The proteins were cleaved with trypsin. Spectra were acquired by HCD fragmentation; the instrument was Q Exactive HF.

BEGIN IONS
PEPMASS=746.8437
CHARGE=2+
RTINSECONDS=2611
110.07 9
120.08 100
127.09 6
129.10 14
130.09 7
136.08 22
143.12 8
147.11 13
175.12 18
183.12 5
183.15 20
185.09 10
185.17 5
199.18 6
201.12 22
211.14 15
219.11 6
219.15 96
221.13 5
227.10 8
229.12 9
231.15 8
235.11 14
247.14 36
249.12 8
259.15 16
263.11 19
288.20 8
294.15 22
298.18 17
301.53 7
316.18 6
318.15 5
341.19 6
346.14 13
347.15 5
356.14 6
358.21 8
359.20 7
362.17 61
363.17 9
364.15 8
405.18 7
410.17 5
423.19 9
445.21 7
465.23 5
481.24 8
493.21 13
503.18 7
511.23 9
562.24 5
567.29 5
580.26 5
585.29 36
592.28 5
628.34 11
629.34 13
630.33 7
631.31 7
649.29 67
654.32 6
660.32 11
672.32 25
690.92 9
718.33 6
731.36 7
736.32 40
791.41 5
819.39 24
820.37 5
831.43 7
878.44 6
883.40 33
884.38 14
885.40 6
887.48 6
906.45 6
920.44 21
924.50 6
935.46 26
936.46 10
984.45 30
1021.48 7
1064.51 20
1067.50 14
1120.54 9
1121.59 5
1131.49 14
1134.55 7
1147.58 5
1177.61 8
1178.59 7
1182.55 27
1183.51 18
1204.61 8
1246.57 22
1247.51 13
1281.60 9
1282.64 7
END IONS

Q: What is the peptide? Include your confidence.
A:
* VFDFTFSPEEM(+15.99)K (0.99)

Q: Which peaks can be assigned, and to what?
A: imm. F = 120.08, y1-H2O = 129.10, y1-NH3 = 130.09, y1 = 147.11, a2 = 219.15, b2 = 247.14, y2 = 294.15, int(DFT-H2O) = 346.14, y3-CH4SO = 359.20, b3 = 362.17, int(DFT) = 364.15, y3-H2O = 405.18, int(FDF) = 410.17, y3 = 423.19, y5-CH4SO = 585.29, b5-H2O = 592.28, y5 = 649.29, y6-CH4SO = 672.32, y6 = 736.32, y7-CH4SO = 819.39, y7 = 883.40, y8-CH4SO = 920.44, y8 = 984.45, y9 = 1131.49

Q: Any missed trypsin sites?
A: Zero.

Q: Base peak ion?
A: m/z 120.08 is due to imm. F, that is, the immonium ion of phenylalanine.

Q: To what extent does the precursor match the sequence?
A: The calculated m/z comes out at 746.8369, for an error of +9.1 ppm.

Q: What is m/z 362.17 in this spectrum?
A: The m/z 362.17 peak is b3, meaning the first 3 residues (VFD), charge 1+.